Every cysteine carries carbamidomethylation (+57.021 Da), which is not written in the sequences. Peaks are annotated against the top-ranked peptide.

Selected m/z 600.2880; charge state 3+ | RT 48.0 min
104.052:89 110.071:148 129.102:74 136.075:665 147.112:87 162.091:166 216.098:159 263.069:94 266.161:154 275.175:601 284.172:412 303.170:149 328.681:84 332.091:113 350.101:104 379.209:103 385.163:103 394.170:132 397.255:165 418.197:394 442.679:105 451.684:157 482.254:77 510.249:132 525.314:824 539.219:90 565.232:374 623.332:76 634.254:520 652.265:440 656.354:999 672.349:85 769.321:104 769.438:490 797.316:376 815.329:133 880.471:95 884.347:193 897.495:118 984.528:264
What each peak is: 147.112 = y1 +K | 284.172 = y2 +H | 397.255 = y3 +L | 525.314 = y5 +GA | 656.354 = y6 +M | 328.681 = y6++ | 769.438 = y7 +L | 897.495 = y8 +Q | 984.528 = y9 +S | 303.170 = b2 +(+26)-LY | 418.197 = b3 +D | 565.232 = b4 +M(ox) | 652.265 = b5 +S | 815.329 = b6 +Y | 129.102 = y1-H2O | 266.161 = y2-H2O | 880.471 = y8-NH3 | 634.254 = b5-H2O | 797.316 = b6-H2O | 884.347 = b7-H2O | 275.175 = a2 | 216.098 = internal SQ | 263.069 = internal DM(ox) | 332.091 = internal DM(ox)S-H2O | 350.101 = internal DM(ox)S | 379.209 = internal GALH | 104.052 = imm. M | 110.071 = imm. H | 136.075 = imm. Y
Top hit: (+26)-LYDM(ox)SYSQLMGALHK, 90%
Modified residues: an acetaldehyde adduct on the N-terminus and oxidation on M4; Calculated monoisotopic mass: 1797.8430 Da; Precursor mass error: -0.4 ppm; Cleavages seen: 12 of 14; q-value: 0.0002; Protein match: Large ribosomal subunit protein bL20 (prlT, A0A0H5B4H1); Measured neutral mass: 1797.842 Da

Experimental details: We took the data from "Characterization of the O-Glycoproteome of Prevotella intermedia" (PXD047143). organism=Prevotella intermedia ATCC 25611 = DSM 20706. Sample conditions: strain: ATCC 25611. The peptides result from digestion with trypsin. Spectra from Orbitrap Fusion Lumos.